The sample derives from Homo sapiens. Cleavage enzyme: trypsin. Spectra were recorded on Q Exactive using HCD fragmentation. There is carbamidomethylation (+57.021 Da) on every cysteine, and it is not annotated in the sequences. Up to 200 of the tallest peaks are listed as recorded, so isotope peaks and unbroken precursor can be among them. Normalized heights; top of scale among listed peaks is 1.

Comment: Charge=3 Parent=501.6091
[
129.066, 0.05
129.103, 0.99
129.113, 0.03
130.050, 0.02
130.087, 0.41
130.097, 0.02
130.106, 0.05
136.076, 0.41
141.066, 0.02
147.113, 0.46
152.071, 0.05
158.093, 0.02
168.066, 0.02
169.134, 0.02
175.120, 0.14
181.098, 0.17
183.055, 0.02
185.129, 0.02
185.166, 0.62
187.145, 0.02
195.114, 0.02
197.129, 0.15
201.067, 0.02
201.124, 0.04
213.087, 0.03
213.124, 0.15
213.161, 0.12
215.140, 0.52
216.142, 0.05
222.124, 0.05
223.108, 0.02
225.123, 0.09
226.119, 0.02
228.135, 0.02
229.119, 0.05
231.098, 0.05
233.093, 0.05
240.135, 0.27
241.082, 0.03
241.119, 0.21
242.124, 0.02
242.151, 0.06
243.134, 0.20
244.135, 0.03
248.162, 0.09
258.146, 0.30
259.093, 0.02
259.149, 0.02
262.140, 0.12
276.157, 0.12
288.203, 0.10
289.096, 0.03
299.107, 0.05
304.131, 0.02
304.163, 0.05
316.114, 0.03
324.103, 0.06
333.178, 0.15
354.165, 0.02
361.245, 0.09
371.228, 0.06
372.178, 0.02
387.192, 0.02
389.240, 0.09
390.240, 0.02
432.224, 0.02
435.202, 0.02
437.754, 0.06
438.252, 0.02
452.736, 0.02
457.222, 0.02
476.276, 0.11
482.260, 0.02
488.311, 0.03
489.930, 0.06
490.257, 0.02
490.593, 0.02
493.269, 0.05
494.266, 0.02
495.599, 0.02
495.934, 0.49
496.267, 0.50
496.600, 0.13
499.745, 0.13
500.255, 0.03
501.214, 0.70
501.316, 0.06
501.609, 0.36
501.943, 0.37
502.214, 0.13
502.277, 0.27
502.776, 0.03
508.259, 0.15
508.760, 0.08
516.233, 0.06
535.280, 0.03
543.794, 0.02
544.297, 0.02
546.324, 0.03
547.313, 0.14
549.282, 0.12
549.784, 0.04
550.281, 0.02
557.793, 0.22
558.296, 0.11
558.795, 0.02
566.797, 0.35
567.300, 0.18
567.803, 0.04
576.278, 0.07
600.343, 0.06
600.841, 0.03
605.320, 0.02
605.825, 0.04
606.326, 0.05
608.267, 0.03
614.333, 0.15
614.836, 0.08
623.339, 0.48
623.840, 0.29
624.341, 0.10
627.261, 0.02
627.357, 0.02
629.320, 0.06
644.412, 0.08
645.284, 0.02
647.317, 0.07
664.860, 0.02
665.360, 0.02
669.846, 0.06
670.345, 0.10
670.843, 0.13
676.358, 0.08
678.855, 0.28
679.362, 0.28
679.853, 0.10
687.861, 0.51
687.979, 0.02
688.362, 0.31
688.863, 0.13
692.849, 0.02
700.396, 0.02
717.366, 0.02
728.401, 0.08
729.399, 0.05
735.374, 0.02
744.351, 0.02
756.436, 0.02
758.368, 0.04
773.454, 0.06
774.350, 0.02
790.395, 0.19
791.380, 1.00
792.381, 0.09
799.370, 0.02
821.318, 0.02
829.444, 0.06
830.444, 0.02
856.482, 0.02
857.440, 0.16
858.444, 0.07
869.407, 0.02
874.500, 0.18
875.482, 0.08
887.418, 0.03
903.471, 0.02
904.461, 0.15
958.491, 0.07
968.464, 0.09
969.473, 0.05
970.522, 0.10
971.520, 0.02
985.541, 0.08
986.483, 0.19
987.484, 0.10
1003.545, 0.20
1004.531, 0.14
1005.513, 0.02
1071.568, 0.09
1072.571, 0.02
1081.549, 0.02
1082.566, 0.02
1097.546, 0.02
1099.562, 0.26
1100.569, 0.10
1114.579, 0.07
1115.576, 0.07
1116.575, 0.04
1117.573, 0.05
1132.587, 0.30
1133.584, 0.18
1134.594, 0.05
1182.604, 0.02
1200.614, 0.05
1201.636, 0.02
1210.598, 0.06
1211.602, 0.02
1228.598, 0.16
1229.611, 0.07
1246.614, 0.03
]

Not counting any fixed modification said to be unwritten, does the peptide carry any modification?
Negative.

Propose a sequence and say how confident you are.
KEIEETERVLEK
Probability: 0.99
Could also be: none in contention

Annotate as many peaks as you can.
mz,ion
147.113,y1
276.157,y2
389.240,y3
488.311,y4
644.412,y5
773.454,y6
874.500,y7
437.754,y7²⁺
1003.545,y8
1132.587,y9
566.797,y9²⁺
623.339,y10²⁺
687.861,y11²⁺
258.146,b2
371.228,b3
629.320,b5
508.259,b8²⁺
1114.579,b9
557.793,b9²⁺
614.333,b10²⁺
678.855,b11²⁺
129.103,y1-H2O
130.087,y1-NH3
985.541,y8-H2O
493.269,y8-H2O²⁺
240.135,b2-H2O
241.119,b2-NH3
482.260,b4-H2O
499.745,b8-NH3²⁺
1097.546,b9-NH3
549.282,b9-NH3²⁺
605.825,b10-NH3²⁺
669.846,b11-H2O²⁺
670.345,b11-NH3²⁺
495.934,precursor-NH3³⁺
501.609,precursor³⁺
354.165,int. EIE-H2O
372.178,int. EIE
129.113,R immonium
242.124,b2-NH3 isotope
259.149,b2 isotope
390.240,y3 isotope
438.252,y7²⁺ isotope
496.267,precursor-NH3³⁺ isotope
496.600,precursor-NH3³⁺ 2nd isotope
501.943,precursor³⁺ isotope
502.277,precursor³⁺ 2nd isotope
508.760,b8²⁺ isotope
549.784,b9-NH3²⁺ isotope
550.281,b9-NH3²⁺ 2nd isotope
558.296,b9²⁺ isotope
558.795,b9²⁺ 2nd isotope
567.300,y9²⁺ isotope
567.803,y9²⁺ 2nd isotope
606.326,b10-NH3²⁺ isotope
614.836,b10²⁺ isotope
623.840,y10²⁺ isotope
624.341,y10²⁺ 2nd isotope
670.843,b11-NH3²⁺ isotope
679.362,b11²⁺ isotope
688.362,y11²⁺ isotope
688.863,y11²⁺ 2nd isotope
1115.576,b9 isotope
1116.575,b9 2nd isotope
1117.573,b9 3rd isotope
1133.584,y9 isotope
1134.594,y9 2nd isotope

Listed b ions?
b2, b3, b5, b8, b9, b10 and b11.